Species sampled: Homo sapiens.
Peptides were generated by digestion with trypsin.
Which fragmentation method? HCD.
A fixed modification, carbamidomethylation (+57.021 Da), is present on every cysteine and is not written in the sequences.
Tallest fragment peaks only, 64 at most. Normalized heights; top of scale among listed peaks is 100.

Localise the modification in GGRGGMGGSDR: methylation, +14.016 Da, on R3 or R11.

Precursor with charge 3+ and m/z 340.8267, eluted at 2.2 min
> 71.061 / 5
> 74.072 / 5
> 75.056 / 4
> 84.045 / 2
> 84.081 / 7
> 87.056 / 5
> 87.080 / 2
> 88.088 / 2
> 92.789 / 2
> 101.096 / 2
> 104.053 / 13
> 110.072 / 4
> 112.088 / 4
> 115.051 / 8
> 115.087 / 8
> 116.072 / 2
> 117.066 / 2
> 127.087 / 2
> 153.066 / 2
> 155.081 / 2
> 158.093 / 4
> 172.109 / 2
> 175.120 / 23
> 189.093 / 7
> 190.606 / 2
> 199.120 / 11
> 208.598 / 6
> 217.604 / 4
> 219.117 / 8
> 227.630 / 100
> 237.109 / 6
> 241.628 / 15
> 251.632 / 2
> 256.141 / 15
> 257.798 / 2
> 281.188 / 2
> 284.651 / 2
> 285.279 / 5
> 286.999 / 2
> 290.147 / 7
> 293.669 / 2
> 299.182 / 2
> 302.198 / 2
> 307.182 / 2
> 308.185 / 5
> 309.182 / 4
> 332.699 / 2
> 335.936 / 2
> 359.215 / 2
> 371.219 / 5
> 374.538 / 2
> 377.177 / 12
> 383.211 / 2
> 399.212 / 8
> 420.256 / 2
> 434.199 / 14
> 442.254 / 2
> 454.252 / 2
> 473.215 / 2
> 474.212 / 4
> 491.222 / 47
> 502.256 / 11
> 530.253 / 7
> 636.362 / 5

y1 at 175.120, y4 at 434.199 and y5 at 491.222 will fit R3 but will not fit R11. The modification sits at R3, so the peptide is GGR[Methyl]GGMGGSDR.

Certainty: secure
Peak assignments:
| m/z | ion |
|---|---|
| 87.06 | a2 |
| 104.05 | immonium M |
| 112.09 | immonium R-17 |
| 115.05 | b2 |
| 158.09 | y1-17 |
| 175.12 | y1 |
| 189.09 | y3^2 |
| 208.60 | y4-18^2 |
| 217.60 | y4^2 |
| 237.11 | y5-18^2 |
| 290.15 | y2 |
| 371.22 | a5 |
| 377.18 | y3 |
| 399.21 | b5 |
| 434.20 | y4 |
| 473.22 | y5-18 |
| 491.22 | y5 |
| 502.26 | a6 |
| 530.25 | b6 |